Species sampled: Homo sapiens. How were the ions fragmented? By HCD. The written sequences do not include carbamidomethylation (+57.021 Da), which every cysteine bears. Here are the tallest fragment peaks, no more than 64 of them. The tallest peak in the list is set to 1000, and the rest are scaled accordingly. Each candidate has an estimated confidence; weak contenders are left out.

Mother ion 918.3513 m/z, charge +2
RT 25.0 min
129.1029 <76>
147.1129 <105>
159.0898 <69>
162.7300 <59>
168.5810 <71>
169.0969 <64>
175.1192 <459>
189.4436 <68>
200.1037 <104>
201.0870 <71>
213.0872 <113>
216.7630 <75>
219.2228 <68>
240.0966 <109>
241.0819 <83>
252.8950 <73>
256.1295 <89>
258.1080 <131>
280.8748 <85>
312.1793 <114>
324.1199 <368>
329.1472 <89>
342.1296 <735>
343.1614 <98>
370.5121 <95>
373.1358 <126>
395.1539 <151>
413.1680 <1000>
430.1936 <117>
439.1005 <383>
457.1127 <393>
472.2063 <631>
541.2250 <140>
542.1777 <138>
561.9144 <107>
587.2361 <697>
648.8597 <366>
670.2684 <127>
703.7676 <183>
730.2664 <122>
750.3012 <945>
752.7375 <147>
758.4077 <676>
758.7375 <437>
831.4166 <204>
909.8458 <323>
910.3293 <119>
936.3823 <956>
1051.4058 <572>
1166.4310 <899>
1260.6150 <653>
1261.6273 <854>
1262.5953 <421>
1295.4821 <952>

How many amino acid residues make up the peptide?
Peptide length = 14 residues.

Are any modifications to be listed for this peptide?
Yes, record cyclisation to pyroglutamate on the N-terminus.

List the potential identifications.
[Gln->pyro-Glu]-QTEAQEDDWYDCHR
How sure: 0.99
Competing matches: -

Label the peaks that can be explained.
m/z 159.0898: Imm-W
m/z 175.1192: y1
m/z 200.1037: internal-AQ
m/z 201.0870: internal-EA
m/z 213.0872: b2
m/z 240.0966: internal-QE-H2O
m/z 258.1080: internal-QE
m/z 312.1793: y2
m/z 324.1199: b3-H2O
m/z 329.1472: internal-EAQ
m/z 342.1296: b3
m/z 373.1358: internal-QED
m/z 395.1539: b4-H2O
m/z 413.1680: b4
m/z 430.1936: internal-TEAQ
m/z 472.2063: y3
m/z 541.2250: b5
m/z 587.2361: y4
m/z 670.2684: b6
m/z 750.3012: y5
m/z 909.8458: precursor-NH3++
m/z 936.3823: y6
m/z 1051.4058: y7
m/z 1166.4310: y8
m/z 1295.4821: y9

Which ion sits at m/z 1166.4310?
Peak at m/z 1166.4310, assigned y8: the last 8 residues (DDWYDCHR), charge 1+.

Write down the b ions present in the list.
b2, b3, b4, b5 and b6.